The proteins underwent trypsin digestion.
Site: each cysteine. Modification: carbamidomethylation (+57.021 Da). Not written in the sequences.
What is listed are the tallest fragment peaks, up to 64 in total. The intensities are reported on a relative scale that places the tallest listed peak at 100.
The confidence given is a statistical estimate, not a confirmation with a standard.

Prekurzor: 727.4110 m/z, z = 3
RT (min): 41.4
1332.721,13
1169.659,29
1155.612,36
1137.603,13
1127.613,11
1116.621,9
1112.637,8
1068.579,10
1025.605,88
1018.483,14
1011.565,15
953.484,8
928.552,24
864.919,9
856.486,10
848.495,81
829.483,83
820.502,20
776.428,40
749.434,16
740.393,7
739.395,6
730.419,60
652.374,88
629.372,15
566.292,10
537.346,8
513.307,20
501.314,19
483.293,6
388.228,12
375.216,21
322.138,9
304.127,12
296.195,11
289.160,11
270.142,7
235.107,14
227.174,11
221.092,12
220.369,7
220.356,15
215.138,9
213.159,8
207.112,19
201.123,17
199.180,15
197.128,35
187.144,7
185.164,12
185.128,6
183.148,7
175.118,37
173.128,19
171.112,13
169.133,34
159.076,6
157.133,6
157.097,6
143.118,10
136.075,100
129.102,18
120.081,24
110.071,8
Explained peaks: 136.075 = immonium Y, 143.118 = internal AV-CO, 157.133 = internal LA-CO, 169.133 = internal PV-CO, 171.112 = internal AV, 173.128 = internal VT-CO, 175.118 = y1, 185.128 = internal LA, 185.164 = internal LV-CO, 197.128 = internal PV, 201.123 = internal VT, 213.159 = internal LV, 221.092 = internal YG, 289.160 = y2, 296.195 = internal PVV, 375.216 = b7^2+, 388.228 = y3, 501.314 = y4, 513.307 = y9^2+, 537.346 = b5, 629.372 = y5, 652.374 = b6, 730.419 = y6, 749.434 = b7, 776.428 = b15^2+, 820.502 = a8, 829.483 = y7, 848.495 = b8, 928.552 = y8, 1011.565 = b9, 1025.605 = y9, 1068.579 = b10, 1112.637 = y10, 1127.613 = a11, 1137.603 = b11-H2O, 1155.612 = b11, 1169.659 = y11, 1332.721 = y12
Suggested sequence: RPLAVDPVYGSPVVTQLVNR
Match probability: 0.99
Calculated monoisotopic mass: 2179.2113 Da
Explained intensity: 80%
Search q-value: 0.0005
Observed mass: 2179.211 Da
Stretches of unproven order: R1-V5